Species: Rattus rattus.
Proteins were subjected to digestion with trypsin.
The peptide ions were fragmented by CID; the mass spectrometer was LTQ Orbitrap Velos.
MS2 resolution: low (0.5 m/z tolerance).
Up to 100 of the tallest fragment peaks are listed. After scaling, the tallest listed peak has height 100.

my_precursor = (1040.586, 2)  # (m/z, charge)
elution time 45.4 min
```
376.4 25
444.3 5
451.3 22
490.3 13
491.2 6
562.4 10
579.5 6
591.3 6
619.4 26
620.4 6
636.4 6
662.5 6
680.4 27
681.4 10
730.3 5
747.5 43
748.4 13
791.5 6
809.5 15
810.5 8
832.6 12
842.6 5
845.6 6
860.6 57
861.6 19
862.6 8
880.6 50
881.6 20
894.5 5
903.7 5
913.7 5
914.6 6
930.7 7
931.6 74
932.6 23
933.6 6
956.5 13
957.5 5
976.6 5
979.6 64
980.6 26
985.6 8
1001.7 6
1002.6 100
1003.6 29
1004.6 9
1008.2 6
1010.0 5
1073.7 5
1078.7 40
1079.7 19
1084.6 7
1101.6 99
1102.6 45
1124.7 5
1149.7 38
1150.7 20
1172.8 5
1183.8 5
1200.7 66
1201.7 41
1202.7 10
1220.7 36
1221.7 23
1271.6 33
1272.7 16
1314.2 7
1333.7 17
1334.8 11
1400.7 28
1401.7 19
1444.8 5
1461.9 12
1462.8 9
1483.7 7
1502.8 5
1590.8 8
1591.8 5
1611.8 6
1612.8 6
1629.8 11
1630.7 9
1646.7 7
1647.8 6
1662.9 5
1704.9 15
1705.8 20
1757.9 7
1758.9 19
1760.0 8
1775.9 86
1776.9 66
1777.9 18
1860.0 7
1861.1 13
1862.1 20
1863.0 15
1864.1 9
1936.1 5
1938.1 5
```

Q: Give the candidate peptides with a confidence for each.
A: [iTRAQ8plex]-ANEQLAAVVAETQK[iTRAQ8plex] (confident, 99%)

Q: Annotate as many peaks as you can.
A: 451.3: y_1, 579.5: y_2, 680.4: y_3, 809.5: y_4, 880.6: y_5, 979.6: y_6, 1078.7: y_7, 1149.7: y_8, 1220.7: y_9, 1333.7: y_10, 1461.9: y_11, 1704.9: y_13, 376.4: b_1, 490.3: b_2, 619.4: b_3, 747.5: b_4, 860.6: b_5, 931.6: b_6, 1002.6: b_7, 1101.6: b_8, 1200.7: b_9, 1400.7: b_11, 1629.8: b_13, 562.4: y_2-NH3, 662.5: y_3-H2O, 791.5: y_4-H2O, 1444.8: y_11-NH3, 730.3: b_4-NH3, 842.6: b_5-H2O, 913.7: b_6-H2O, 914.6: b_6-NH3, 985.6: b_7-NH3, 1084.6: b_8-NH3, 1183.8: b_9-NH3, 591.3: a_3, 832.6: a_5, 903.7: a_6, 1073.7: a_8, 491.2: b_2 13C, 620.4: b_3 13C, 681.4: y_3 13C, 748.4: b_4 13C, 810.5: y_4 13C, 861.6: b_5 13C, 881.6: y_5 13C, 932.6: b_6 13C, 980.6: y_6 13C, 1003.6: b_7 13C, 1079.7: y_7 13C, 1102.6: b_8 13C, 1150.7: y_8 13C, 1201.7: b_9 13C, 1221.7: y_9 13C, 1334.8: y_10 13C, 1401.7: b_11 13C, 1462.8: y_11 13C, 1630.7: b_13 13C

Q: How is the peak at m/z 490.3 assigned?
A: m/z 490.3, ion b_2, the first 2 residues (AN), charge 1+.

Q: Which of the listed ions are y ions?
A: y1, y2, y3, y4, y5, y6, y7, y8, y9, y10, y11 and y13.